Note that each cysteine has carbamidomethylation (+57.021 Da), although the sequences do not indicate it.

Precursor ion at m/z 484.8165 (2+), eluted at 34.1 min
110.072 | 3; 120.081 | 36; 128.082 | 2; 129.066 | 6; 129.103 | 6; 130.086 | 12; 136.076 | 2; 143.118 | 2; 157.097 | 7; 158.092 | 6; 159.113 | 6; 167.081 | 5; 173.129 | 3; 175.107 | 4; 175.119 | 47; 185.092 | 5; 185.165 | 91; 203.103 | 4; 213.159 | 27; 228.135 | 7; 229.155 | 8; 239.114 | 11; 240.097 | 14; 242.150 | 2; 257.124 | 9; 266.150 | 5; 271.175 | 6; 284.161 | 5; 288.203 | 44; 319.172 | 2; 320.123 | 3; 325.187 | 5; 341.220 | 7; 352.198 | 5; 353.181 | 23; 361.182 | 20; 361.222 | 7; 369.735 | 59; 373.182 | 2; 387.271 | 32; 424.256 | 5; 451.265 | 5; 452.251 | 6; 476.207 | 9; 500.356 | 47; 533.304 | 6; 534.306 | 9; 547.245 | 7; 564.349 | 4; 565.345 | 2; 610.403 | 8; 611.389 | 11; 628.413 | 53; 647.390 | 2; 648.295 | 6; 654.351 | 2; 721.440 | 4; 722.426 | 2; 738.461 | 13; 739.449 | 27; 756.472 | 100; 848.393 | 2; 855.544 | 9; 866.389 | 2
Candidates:
- LVQQLVLR (confidence 99%)
Elemental formula: C44H81N13O11
Theoretical neutral mass: 967.6179 Da
Intensity explained: 61%
Protein: Torsin-3A (TOR3A, Q9H497)
Position in protein: 139-146
Neutral mass: 967.618 Da
Order not shown by the fragments: none
Ions assigned:
* 158.092 = y1-17
* 175.119 = y1
* 185.165 = a2
* 213.159 = b2
* 228.135 = int VQ
* 242.150 = int QL
* 257.124 = int QQ
* 271.175 = y2-17
* 288.203 = y2
* 341.220 = b3
* 387.271 = y3
* 451.265 = b4-18
* 452.251 = b4-17
* 500.356 = y4
* 564.349 = b5-18
* 611.389 = y5-17
* 628.413 = y5
* 739.449 = y6-17
* 756.472 = y6
* 855.544 = y7

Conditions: Sampled organism(s): Homo sapiens. Peptide fragmentation: HCD.